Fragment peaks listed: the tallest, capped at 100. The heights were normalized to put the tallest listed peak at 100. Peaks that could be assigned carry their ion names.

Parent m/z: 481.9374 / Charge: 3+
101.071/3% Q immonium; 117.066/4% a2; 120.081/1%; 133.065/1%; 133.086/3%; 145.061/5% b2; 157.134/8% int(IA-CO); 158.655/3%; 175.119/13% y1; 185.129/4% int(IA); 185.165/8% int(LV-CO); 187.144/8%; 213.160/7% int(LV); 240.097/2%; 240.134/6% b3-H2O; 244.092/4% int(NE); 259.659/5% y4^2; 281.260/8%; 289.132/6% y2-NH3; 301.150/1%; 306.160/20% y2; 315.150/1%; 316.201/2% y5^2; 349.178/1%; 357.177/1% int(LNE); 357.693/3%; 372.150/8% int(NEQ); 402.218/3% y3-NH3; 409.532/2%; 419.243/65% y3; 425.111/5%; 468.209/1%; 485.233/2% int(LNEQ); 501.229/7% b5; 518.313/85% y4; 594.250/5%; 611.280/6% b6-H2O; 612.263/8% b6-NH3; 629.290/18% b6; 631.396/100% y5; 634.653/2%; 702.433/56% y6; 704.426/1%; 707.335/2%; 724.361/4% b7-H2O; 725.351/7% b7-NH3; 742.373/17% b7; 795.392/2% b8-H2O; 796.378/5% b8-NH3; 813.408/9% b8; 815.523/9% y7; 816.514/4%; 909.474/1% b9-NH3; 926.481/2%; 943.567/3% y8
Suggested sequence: GSLNEQIALVLMR
Chance of being right: 99%
Modifications: none
Chemical formula: C62H110N18O19S
Share of listed intensity explained: 90%
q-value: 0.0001
Source protein: Acyl-CoA-binding domain-containing protein 5 (ACBD5, Q5T8D3)
Residues: 443-455
Organism: Homo sapiens

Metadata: Organism of origin: Homo sapiens. Sample details: strain: HCT116; material: cells; treatment: DSP crosslinking; extract: immunoprecipitation, on-bead tryptic digest. Enzyme used for proteolysis: trypsin. Instrument = Q Exactive Plus. Fragment peaks have been charge-reduced to 1+ wherever their charge could be determined.